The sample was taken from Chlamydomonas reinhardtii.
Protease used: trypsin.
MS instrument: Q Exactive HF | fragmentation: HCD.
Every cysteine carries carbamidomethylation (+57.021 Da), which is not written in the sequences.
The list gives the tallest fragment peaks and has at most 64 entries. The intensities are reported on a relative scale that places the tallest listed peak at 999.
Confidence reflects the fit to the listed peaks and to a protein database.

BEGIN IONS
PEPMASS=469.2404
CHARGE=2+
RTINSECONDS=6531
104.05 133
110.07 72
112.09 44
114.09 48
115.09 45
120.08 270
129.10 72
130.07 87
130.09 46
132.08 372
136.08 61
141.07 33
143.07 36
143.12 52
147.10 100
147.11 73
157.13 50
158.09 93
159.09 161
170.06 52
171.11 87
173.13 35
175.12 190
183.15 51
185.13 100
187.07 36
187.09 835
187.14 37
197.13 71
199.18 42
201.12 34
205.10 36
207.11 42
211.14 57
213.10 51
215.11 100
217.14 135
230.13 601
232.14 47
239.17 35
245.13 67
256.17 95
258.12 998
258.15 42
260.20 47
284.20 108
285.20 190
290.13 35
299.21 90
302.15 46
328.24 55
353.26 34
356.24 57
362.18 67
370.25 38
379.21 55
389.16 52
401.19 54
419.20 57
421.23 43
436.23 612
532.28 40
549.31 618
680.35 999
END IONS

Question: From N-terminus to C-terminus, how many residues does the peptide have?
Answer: 8 residues.

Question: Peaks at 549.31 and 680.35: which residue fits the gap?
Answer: A gap of 131.04 fits methionine (M), residue mass 131.04.

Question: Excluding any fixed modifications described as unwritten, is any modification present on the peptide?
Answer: No modification to report.

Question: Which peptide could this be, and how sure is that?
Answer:
- AWMLGFGR (99%)

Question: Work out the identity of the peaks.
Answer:
* 104.05 = Imm-M
* 112.09 = Imm-R-NH3
* 120.08 = Imm-F
* 143.12 = int LG-CO
* 158.09 = y1-NH3
* 159.09 = Imm-W
* 171.11 = int LG
* 175.12 = y1
* 205.10 = int GF
* 215.11 = y2-NH3
* 217.14 = int ML-CO
* 230.13 = a2
* 232.14 = y2
* 245.13 = int ML
* 258.12 = b2
* 302.15 = int MLG
* 362.18 = y3-NH3
* 379.21 = y3
* 389.16 = b3
* 419.20 = y4-NH3
* 436.23 = y4
* 532.28 = y5-NH3
* 549.31 = y5
* 680.35 = y6

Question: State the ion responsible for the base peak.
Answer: The ion y6 gives the peak at m/z 680.35; it corresponds to the last 6 residues (MLGFGR), charge 1+.

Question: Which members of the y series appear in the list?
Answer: y1, y2, y3, y4, y5 and y6.